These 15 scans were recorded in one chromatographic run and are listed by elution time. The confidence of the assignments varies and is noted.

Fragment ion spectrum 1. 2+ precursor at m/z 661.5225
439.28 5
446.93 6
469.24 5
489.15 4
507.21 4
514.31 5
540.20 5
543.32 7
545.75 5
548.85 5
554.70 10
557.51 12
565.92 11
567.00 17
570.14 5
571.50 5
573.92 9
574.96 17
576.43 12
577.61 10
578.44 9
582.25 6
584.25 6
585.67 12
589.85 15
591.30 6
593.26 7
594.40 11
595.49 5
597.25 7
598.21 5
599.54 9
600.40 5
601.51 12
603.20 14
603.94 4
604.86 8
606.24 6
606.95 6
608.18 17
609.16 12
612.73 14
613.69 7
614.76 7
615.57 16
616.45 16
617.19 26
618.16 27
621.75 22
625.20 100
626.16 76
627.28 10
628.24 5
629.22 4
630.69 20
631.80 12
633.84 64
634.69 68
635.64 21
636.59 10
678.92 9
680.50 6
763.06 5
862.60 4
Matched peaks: no assignments
Match: no reliable match

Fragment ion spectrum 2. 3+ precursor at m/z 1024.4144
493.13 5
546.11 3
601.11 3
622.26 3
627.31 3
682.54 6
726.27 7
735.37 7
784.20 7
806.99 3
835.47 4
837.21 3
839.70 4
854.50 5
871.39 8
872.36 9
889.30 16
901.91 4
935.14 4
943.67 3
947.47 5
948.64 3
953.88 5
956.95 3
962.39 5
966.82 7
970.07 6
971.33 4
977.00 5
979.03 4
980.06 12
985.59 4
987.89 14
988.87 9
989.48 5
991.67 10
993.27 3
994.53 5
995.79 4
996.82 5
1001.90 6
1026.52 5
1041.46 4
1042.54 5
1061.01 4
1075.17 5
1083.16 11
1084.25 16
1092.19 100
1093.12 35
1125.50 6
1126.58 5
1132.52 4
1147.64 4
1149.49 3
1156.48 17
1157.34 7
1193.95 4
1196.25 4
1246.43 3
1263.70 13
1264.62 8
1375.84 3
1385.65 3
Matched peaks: 735.37 y8, 1125.50 y11 +NM[+15.9949]E, 1092.19 y20++, 1156.48 y21++ +Q, 546.11 b4, 889.30 b7 +SQQ, 1149.49 b9 +PY, 1083.16 y20-H2O++, 872.36 b7-NH3, 1263.70 y23++ or b10, 1126.58 y11 iso1
Match: QSSY[+79.9663]SQQPYNNQGQQQNM[+15.9949]ESSGSQGGR
Certainty: high

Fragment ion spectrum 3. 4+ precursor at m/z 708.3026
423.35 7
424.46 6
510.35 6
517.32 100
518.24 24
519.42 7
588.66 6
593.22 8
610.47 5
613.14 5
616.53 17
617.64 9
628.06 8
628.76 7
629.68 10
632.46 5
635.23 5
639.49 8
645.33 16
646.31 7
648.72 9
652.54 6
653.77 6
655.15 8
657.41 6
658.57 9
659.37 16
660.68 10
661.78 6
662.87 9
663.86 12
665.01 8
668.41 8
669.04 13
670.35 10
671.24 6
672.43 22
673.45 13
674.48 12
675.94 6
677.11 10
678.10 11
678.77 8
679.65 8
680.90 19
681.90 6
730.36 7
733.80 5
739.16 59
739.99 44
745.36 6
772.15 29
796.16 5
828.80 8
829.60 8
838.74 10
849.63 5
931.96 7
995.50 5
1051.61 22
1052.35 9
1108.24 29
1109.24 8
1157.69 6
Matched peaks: 517.32 y5, 616.53 y6 +V, 645.33 b11++, 1051.61 b19++, 739.16 b20+++ +L, 518.24 y5 iso1, 617.64 y6 iso1
Match: AHS[+79.9663]RDSSDS[+79.9663]ADGRATPSENLVPSSAR
Certainty: very low
Not ruled out: AHS[+79.9663]RDSS[+79.9663]DSADGRATPSENLVPSSAR [very low]; AHSRDS[+79.9663]SDS[+79.9663]ADGRATPSENLVPSSAR [very low]; AHSRDSS[+79.9663]DS[+79.9663]ADGRATPSENLVPSSAR [very low]

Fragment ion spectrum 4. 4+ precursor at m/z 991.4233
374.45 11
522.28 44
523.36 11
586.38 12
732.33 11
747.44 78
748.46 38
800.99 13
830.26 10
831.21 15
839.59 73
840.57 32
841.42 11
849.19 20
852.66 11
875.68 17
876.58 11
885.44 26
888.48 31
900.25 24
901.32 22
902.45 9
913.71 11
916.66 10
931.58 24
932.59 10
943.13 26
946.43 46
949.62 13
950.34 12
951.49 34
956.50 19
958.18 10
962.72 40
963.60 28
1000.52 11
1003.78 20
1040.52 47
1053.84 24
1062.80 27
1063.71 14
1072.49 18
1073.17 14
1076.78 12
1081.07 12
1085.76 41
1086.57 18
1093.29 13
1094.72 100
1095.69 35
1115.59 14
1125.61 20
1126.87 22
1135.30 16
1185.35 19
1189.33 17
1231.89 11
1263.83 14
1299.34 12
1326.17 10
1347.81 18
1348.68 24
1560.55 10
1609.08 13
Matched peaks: 522.28 y4, 747.44 y6 +PQ, 374.45 y6++, 946.43 y8 +AQ, 586.38 y10++ +PQ, 888.48 y14++, 900.25 b8, 962.72 b17++, 1094.72 b19++ +TY, 1609.08 b27++, 1347.81 b23-H3PO4++, 839.59 y14-H3PO4++ or y13++, 875.68 y7 or b22+++, 1263.83 y31+++ or b32+++, 523.36 y4 iso1, 748.46 y6 iso1
Match: SSEPVREDSSGM[+15.9949]HHENQTYPPY[+79.9663]S[+79.9663]PQAQPQPIHR
Certainty: moderate

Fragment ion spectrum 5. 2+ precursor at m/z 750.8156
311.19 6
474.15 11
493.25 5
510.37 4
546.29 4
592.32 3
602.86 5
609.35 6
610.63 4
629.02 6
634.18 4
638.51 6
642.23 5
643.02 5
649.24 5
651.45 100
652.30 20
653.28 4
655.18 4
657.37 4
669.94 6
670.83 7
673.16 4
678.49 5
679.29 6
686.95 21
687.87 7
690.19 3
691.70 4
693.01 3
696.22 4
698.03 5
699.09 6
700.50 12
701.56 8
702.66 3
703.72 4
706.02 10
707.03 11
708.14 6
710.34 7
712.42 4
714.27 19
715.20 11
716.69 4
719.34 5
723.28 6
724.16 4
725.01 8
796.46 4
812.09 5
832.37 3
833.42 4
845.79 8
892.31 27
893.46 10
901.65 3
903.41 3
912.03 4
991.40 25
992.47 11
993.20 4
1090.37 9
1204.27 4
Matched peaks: 649.24 y5, 892.31 y6 +Y[+79.9663], 991.40 y7 +V, 1090.37 y8 +V, 651.45 y10++ +PN, 686.95 y11++ +A, 510.37 b6, 609.35 b7 +V, 493.25 b6-NH3, 592.32 b7-NH3
Match: GAAPNVVY[+79.9663]TYT[+79.9663]GK
Certainty: very low
Not ruled out: GAAPNVVY[+79.9663]T[+79.9663]YTGK [very low]; GAAPNVVY[+79.9663]TY[+79.9663]TGK [very low]; GAAPNVVYT[+79.9663]Y[+79.9663]TGK [very low]

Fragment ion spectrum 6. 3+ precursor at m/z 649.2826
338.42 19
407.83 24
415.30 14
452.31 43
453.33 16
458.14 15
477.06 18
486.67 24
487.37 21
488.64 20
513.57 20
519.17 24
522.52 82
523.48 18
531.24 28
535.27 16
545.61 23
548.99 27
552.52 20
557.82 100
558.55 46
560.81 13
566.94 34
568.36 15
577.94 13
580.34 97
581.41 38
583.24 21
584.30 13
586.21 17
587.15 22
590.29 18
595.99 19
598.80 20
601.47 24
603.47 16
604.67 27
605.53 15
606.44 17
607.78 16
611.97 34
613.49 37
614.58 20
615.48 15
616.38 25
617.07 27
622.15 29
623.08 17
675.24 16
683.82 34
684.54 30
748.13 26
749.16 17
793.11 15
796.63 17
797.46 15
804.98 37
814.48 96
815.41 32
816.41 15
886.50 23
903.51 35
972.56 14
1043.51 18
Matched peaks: 338.42 y2 +YR, 452.31 y3 +N, 580.34 y4 +Q, 814.48 y6 +YA, 972.56 y8 +SA, 1043.51 y9 +A, 522.52 y9++, 557.82 y10++ +A, 903.51 b7, 531.24 b9++ +AS, 566.94 b10++ +A, 683.82 b12++ +YA, 748.13 b13++ +Q, 804.98 b14++ +N, 886.50 b15++ or b7-NH3, 453.33 y3 iso1, 581.41 y4 iso1, 815.41 y6 iso1
Match: Y[+79.9663]RPYDGAASAYAQNYR
Certainty: moderate
Not ruled out: YRPY[+79.9663]DGAASAYAQNYR [very low]

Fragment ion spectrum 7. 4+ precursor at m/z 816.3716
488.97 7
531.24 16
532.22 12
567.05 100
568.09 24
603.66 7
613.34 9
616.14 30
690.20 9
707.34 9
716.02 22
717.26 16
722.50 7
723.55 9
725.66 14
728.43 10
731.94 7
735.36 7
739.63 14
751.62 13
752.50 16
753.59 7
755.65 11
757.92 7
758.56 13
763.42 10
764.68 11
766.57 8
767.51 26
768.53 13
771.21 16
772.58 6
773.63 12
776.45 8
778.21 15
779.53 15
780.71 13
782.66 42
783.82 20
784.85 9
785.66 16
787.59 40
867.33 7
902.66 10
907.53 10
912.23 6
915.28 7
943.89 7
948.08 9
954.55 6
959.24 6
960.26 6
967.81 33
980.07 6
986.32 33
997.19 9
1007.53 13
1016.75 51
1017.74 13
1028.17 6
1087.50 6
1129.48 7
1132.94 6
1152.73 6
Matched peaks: no assignments
Match: not identified

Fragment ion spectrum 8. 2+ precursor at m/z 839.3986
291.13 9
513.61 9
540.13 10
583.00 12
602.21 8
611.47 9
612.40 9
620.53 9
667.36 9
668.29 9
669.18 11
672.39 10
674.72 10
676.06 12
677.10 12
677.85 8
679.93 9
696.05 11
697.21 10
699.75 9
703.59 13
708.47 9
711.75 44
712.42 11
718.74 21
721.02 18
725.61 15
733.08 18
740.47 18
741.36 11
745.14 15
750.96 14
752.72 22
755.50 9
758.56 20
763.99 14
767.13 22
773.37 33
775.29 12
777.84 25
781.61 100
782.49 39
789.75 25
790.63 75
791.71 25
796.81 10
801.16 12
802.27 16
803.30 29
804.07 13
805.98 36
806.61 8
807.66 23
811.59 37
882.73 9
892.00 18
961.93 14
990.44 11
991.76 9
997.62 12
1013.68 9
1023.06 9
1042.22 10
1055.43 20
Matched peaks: 620.53 y11++, 711.75 y13-H3PO4++, 790.63 parent-H3PO4++
Match: ASS[+79.9663]LNENVDHSALLK
Certainty: very low
Not ruled out: ASSLNENVDHS[+79.9663]ALLK [very low]

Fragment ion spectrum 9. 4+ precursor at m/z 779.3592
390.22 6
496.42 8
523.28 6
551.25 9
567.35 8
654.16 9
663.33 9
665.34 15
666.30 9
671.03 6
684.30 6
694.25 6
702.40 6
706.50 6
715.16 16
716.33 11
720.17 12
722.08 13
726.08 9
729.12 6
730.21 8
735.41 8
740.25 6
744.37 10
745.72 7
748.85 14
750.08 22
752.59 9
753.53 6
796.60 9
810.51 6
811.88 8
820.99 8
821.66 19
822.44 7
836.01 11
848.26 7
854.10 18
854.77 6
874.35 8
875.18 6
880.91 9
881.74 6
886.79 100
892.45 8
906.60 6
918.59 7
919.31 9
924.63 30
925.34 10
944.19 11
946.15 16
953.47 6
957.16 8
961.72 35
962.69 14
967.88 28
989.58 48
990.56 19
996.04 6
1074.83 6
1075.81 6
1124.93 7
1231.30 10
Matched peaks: 496.42 y4, 567.35 y5 +A, 854.10 y16++, 946.15 y18++ +PS, 1231.30 y22++, 886.79 y24+++ +PV, 924.63 y25+++ +N, 654.16 b6, 874.35 b15++, 735.41 y7-H2O, 961.72 y26-H2O+++
Match: TLENPVNVY[+79.9663]NPSHSDSLASQQSVASHPR
Certainty: low
Not ruled out: T[+79.9663]LENPVNVYNPSHSDSLASQQSVASHPR [very low]

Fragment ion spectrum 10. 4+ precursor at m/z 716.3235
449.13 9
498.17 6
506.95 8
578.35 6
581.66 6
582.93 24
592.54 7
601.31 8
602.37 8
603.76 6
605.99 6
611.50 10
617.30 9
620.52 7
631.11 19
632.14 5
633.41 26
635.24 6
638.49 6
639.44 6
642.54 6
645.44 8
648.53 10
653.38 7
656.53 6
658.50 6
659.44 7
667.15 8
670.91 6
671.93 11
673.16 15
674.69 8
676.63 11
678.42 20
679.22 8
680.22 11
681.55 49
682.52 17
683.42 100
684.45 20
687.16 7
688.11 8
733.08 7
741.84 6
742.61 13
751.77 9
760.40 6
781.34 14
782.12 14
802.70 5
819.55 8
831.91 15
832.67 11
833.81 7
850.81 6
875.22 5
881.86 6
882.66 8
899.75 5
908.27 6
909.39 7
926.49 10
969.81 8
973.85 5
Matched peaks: no assignments
Match: no peptide assigned

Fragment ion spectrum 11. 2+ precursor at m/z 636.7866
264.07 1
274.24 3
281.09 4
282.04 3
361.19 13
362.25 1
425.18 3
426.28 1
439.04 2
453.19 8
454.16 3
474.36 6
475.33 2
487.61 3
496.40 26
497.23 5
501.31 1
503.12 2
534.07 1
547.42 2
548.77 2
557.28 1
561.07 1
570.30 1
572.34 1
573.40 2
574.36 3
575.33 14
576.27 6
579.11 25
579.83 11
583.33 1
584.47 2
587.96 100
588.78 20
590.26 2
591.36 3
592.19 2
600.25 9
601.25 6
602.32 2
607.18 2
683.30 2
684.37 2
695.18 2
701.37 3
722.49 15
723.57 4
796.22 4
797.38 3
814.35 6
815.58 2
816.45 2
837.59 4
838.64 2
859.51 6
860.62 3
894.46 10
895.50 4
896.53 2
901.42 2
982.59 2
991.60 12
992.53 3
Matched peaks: 274.24 y2 +VR, 361.19 y3 +S, 474.36 y4 +L, 575.33 y5 +T, 722.49 y6 +F, 837.59 y7 +D, 894.46 y8 +G, 991.60 y9 +P, 496.40 y9++, 282.04 b2 +S[+79.9663]N, 281.09 b3-H3PO4, 453.19 b5-H3PO4, 600.25 b6-H3PO4, 701.37 b7-H3PO4, 814.35 b8-H3PO4, 901.42 b9-H3PO4, 587.96 parent-H3PO4++, 362.25 y3 iso1, 454.16 b5-H3PO4 iso1, 475.33 y4 iso1, 576.27 y5 iso1, 723.57 y6 iso1, 838.64 y7 iso1, 895.50 y8 iso1, 992.53 y9 iso1
Match: S[+79.9663]NPGDFTLSVR
Certainty: very high

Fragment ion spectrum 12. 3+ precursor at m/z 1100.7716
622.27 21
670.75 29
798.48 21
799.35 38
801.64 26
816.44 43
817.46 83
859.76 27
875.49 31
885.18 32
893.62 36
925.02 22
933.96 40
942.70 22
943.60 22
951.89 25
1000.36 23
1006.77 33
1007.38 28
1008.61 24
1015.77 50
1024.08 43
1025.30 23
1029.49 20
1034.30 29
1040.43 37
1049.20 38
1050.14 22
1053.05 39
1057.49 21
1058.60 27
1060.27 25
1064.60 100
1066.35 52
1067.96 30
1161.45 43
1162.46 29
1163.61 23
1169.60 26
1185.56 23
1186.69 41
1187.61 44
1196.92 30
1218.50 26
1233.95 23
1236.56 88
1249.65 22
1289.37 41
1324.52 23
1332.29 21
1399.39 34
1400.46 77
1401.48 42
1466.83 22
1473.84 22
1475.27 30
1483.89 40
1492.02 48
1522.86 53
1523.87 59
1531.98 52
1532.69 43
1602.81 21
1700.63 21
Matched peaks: 1399.39 y11, 816.44 b9, 1057.49 b12 +GPS, 1185.56 b13 +Q, 801.64 b19++, 951.89 b23++, 1475.27 b31++, 1531.98 b32++ +L, 798.48 b9-H2O, 942.70 b23-H2O++, 1236.56 b27-H2O++, 1522.86 b32-H2O++, 1029.49 a12
Match: FPSGNQGGAGPSQGSGGGTGGSVY[+79.9663]TEDNDDDLYG
Certainty: very low
Not ruled out: FPSGNQGGAGPSQGSGGGTGGSVYTEDNDDDLY[+79.9663]G [very low]; FPSGNQGGAGPSQGSGGGTGGSVYT[+79.9663]EDNDDDLYG [very low]

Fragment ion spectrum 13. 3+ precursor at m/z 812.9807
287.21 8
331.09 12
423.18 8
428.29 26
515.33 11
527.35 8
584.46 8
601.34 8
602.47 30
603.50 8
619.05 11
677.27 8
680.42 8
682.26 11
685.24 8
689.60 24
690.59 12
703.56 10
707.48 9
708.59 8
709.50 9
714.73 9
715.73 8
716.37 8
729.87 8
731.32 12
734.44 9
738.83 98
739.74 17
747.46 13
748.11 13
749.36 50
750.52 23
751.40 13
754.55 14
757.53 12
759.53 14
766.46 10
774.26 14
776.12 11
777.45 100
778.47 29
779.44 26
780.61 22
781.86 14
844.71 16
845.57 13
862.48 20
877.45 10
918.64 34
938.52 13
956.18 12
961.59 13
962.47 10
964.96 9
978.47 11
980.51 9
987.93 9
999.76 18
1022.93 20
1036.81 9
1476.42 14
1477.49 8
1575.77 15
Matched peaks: 331.09 y3 +VGR, 428.29 y4 +P, 515.33 y5 +S, 602.47 y6 +S, 749.36 y7 +M[+15.9949], 862.48 y8 +L, 961.59 y9 +V, 731.32 b6, 1476.42 b12, 738.83 b12++, 918.64 b15++ +VLM[+15.9949], 729.87 b12-H2O++, 603.50 y6 iso1, 750.52 y7 iso1, 962.47 y9 iso1
Match: APY[+79.9663]TC[+58.0055]GGDS[+79.9663]DQYVLM[+15.9949]SSPVGR
Certainty: very low
Not ruled out: APY[+79.9663]T[+79.9663]C[+58.0055]GGDSDQYVLM[+15.9949]SSPVGR [very low]; APYTC[+58.0055]GGDS[+79.9663]DQY[+79.9663]VLM[+15.9949]SSPVGR [very low]; APYT[+79.9663]C[+58.0055]GGDS[+79.9663]DQYVLM[+15.9949]SSPVGR [very low]

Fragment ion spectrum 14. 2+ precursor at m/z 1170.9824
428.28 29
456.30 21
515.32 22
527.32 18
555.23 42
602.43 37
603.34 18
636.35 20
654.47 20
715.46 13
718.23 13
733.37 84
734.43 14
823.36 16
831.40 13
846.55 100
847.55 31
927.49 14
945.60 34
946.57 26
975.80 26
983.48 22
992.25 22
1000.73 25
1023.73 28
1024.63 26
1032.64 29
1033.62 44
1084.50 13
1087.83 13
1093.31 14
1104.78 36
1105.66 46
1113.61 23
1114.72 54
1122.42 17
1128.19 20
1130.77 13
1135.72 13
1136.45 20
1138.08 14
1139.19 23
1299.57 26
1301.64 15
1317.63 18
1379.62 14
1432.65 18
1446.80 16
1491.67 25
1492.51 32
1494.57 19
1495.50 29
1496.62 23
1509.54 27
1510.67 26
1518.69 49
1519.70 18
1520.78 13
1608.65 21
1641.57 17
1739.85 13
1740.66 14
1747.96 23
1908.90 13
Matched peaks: 428.28 y4, 515.32 y5 +S, 602.43 y6 +S, 733.37 y7 +M, 846.55 y8 +L, 945.60 y9 +V, 1518.69 y13, 1908.90 y17, 1135.72 y20++ +PYT, 823.36 b8, 1495.50 b13, 1608.65 b14 +L, 715.46 y7-H2O, 927.49 y9-H2O, 1299.57 y11-NH3, 1136.45 b11-NH3, 603.34 y6 iso1, 734.43 y7 iso1, 847.55 y8 iso1, 946.57 y9 iso1, 1496.62 b13 iso1, 1519.70 y13 iso1
Match: APYTC[+58.0055]GGDSDQY[+79.9663]VLMSSPVGR
Certainty: low
Not ruled out: APYTC[+58.0055]GGDS[+79.9663]DQYVLMSSPVGR [low]

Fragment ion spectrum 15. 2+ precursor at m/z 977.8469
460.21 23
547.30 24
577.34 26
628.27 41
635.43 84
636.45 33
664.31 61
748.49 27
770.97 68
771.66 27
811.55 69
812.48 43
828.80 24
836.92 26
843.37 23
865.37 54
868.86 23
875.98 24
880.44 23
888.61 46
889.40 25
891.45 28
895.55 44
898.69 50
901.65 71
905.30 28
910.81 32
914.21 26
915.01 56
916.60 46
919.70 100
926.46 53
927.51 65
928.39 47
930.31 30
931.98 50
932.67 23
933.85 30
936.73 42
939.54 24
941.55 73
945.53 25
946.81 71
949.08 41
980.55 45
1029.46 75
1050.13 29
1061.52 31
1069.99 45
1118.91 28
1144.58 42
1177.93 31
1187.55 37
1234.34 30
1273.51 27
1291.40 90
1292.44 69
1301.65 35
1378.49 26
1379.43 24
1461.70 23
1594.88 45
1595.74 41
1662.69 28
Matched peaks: 577.34 y4, 664.31 y5 +S, 811.55 y6 +F, 926.46 y7 +D, 1029.46 b8, 1144.58 b9 +D, 1291.40 b10 +F, 1378.49 b11 +S, 1594.88 b13 +TD, 1273.51 b10-H2O, 1461.70 b12-H2O, 812.48 y6 iso1, 1292.44 b10 iso1, 1379.43 b11 iso1, 1595.74 b13 iso1
Match: IIEEDDAY[+79.9663]DFSTDY[+79.9663]V
Certainty: high

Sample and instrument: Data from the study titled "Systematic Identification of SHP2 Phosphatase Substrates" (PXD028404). Sample organism: Homo sapiens. Experimental condition: strain: HEK293 SHP2 knockout; material: cells; genotype: SHP2 C459S/D425A substrate-trapping mutant; treatment: EGF; extract: SHP2 substrate-trap immunoprecipitation, PolyMAC phosphopeptide enrichment. Protease for the digest: trypsin. The instrument in this experiment was LTQ Orbitrap Velos; ions were fragmented by CID. Fragments were measured at unit resolution, so match them within 0.5 m/z.